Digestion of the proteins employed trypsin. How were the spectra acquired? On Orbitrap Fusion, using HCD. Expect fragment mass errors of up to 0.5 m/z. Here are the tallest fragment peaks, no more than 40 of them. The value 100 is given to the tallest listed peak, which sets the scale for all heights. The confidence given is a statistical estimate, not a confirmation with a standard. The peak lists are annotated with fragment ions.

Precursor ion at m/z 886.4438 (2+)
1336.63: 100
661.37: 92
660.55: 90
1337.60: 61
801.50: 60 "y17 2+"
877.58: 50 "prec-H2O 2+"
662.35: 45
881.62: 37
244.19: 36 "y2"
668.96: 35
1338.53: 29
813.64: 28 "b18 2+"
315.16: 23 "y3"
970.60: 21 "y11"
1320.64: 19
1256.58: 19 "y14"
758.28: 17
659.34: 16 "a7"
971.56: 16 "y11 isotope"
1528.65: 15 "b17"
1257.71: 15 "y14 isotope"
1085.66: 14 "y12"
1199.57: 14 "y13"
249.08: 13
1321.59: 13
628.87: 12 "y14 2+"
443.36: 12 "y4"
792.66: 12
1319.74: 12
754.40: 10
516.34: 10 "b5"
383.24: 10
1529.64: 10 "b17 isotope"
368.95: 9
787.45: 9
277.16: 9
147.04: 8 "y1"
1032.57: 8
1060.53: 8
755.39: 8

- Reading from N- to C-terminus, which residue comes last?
  It is lysine (K).

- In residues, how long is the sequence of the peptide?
  The peptide is 19 residues long.

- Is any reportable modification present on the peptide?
  No.

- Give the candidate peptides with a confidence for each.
  AVSEEGNDSAGGAALKAPK (prob. 99%)